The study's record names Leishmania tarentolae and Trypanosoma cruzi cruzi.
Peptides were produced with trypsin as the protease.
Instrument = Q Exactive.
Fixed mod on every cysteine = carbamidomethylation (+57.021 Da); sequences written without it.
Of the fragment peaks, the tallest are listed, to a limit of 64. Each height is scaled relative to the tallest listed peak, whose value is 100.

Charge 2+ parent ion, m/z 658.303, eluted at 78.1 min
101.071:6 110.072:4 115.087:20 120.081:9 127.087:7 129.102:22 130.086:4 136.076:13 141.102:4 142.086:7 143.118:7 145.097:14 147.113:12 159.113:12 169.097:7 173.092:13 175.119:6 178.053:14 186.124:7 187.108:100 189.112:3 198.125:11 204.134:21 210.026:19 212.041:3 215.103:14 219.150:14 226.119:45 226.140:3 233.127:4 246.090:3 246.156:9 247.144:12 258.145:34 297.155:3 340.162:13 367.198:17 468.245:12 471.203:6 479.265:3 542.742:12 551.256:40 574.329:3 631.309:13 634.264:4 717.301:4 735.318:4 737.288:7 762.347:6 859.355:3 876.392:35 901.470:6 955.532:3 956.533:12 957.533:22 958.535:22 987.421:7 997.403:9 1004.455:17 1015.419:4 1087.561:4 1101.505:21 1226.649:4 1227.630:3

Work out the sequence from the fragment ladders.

The neutral mass calculated from the precursor m/z 658.303 and charge 2+ is 1314.591 Da.

The y series is read from the C-terminus and starts from water plus a proton (19.018):
y1 147.113: +128.095 = K
y2 204.134: +57.021 = G
y3 367.198: +163.064 = Y
y4 468.245: +101.047 = T
y5 631.309: +163.064 = Y
y6 762.347: +131.038 = M
y7 876.392: +114.045 = N
y8 1004.455: +128.063 = Q
y9 1101.505: +97.050 = P
Interval from the last y ion to the full peptide (MH+): 214.09 = maybe D + V; order not shown

That gives [214.09 Da]PQNMYTYGK; these steps do not settle the rest.

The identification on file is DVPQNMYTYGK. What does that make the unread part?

The gap of 214.09 is DV, calculated 214.095.
Peptide mass: 1314.591 Da (calculated).

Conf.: 0.99
Annotated peaks: {"187.108": "a2", "226.119": "int PQ", "551.256": "y9++", "876.392": "y7", "129.102": "y1-H2O", "1101.505": "y9", "204.134": "y2", "1004.455": "y8", "367.198": "y3", "215.103": "b2", "340.162": "int PQN", "136.076": "immonium Y", "631.309": "y5", "468.245": "y4", "542.742": "y9-NH3++", "147.113": "y1", "198.125": "int PQ-CO", "186.124": "y2-H2O", "987.421": "y8-NH3", "101.071": "immonium Q", "471.203": "int PQNM", "762.347": "y6", "735.318": "int PQNMYT", "634.264": "int PQNMY", "130.086": "y1-NH3", "246.090": "int NM"}